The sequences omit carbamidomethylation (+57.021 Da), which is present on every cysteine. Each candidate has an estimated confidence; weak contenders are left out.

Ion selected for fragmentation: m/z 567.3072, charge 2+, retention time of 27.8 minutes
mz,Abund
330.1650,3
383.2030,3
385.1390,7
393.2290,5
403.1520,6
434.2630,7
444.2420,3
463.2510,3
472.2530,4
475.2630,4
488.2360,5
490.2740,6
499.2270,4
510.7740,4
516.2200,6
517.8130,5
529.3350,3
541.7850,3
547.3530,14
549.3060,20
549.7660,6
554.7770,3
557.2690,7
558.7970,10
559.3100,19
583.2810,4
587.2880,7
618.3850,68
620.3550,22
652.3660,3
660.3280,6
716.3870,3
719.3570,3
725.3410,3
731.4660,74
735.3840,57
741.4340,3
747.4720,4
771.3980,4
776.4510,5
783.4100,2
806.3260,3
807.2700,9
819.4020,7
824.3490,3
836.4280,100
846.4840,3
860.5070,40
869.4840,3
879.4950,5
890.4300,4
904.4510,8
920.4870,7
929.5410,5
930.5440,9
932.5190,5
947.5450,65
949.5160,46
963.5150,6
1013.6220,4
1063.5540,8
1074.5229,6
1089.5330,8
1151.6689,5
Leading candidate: DASEIALSSLK
Estimated probability: 99%
Chemical formula: C48H84N12O19 | Monoisotopic mass: 1132.5976 Da | Precursor mass error: +2.0 ppm | Matched intensity: 40% | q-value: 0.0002 | Precursor neutral mass: 1132.600 Da
Interpreted peaks: y4+ 434.26, y5+ 547.35, y6+ 618.39, y7+ 731.47, y8+ 860.51, y9+ 947.55, b4+ 403.15, b5+ 516.22, y5-H2O+ 529.34, y9-H2O+ 929.54, b4-H2O+ 385.14, a5+ 488.24, precursor-NH3++ 558.80, SEI internal 330.17

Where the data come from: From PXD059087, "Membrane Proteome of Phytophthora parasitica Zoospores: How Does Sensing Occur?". Sampled organism(s): Phytophthora nicotianae. Sample conditions: material: zoospore flagella membrane fraction; time: zoospore stage; medium: V8 liquid medium, then 2% water agar for 7 days, zoospores released in water; extract: membrane-enriched (Mem-PER), SDS-PAGE gel band in-gel tryptic digest. The enzyme used for digestion was trypsin. Instrument = timsTOF Pro.